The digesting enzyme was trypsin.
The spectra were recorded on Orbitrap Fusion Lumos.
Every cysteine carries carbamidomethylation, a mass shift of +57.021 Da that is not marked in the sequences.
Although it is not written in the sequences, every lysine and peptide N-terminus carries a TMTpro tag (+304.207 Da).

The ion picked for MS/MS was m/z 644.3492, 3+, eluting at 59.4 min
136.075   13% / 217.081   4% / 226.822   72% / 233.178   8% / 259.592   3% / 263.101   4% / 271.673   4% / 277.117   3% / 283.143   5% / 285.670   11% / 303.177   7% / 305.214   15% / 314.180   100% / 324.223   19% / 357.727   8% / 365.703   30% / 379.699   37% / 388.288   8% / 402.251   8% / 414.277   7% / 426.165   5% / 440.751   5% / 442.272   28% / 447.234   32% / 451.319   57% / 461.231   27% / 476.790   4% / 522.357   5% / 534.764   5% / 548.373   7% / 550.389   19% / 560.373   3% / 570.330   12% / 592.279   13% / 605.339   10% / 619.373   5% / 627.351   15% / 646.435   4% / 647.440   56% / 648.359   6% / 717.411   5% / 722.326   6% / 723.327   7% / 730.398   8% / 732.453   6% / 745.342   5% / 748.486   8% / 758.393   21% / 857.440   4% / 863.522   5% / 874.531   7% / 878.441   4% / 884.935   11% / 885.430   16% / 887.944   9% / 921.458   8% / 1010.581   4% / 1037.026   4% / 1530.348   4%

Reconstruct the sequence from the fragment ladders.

For the precursor at m/z 644.3492 in charge state 3+, the neutral mass is 1930.026 Da.

y series read C-terminus first; origin at water plus a proton (19.018):
y1 451.319: +432.301 = K(+304.21)
y2 550.389: +99.070 = V
y3 647.440: +97.051 = P
y4 748.486: +101.046 = T
y5 863.522: +115.036 = D
y6 1010.581: +147.059 = F
Last y -> MH+ (whole peptide): 920.45 = a gap of unknown composition

We read the b series from the N-terminus, starting from a proton (1.007):
b1 442.272: +441.265 = H with the terminal +304.21
b2 570.330: +128.058 = Q
b3 627.351: +57.021 = G
b4 758.393: +131.042 = M
b5 921.458: +163.065 = Y

The peptide matched here is HQGMYFDTPVK; its mass is calculated as 1930.027 Da.

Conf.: 0.99
Matched peaks: 136.075 Y immonium, 217.081 int(DT), 263.101 int(FD), 285.670 b2^2+, 305.214 cleaved tag, 314.180 b3^2+, 324.223 y3^2+, 379.699 b4^2+, 414.277 a1, 426.165 int(YFD), 442.272 b1, 451.319 y1, 461.231 b5^2+, 534.764 b6^2+, 550.389 y2, 570.330 b2, 592.279 b7^2+, 627.351 b3, 647.440 y3, 730.398 a4, 748.486 y4, 758.393 b4, 863.522 y5, 921.458 b5, 1010.581 y6